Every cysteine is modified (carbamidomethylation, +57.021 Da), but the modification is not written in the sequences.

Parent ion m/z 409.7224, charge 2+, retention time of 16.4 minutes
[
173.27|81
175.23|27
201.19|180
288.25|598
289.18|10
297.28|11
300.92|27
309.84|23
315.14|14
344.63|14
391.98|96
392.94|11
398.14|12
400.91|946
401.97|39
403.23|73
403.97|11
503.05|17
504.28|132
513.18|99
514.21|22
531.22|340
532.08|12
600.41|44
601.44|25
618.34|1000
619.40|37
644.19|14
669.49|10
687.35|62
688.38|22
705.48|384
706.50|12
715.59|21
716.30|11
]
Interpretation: ISNTDLR
Chance of being right: 99%
Also possible: none
Modifications: none; Calculated mass: 817.4294 Da; Bonds covered: 6 of 6; Residues the ladder does not order: none
Fragment ions: y1 = 175.23 | y2 = 288.25 | y3 = 403.23 | y4 = 504.28 | y5 = 618.34 | y5²⁺ = 309.84 | y6 = 705.48 | b2 = 201.19 | b5 = 531.22 | y5-H2O = 600.41 | y6-H2O = 687.35 | b5-H2O = 513.18 | a2 = 173.27 | precursor-H2O²⁺ = 400.91 | b5 isotope = 532.08 | y5 isotope = 619.40 | y6 isotope = 706.50

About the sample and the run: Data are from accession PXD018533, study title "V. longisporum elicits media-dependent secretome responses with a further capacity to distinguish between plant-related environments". Derived from Verticillium longisporum. Recorded for this sample: strain: Vl43; material: culture supernatant (exoproteome); medium: simulated xylem medium; time: 4 days in test medium after 4 days pre-culture. For digestion, trypsin was used. The spectra come from LTQ Orbitrap Velos, and fragmentation was by CID. The fragment scans are low resolution (about ±0.5 m/z).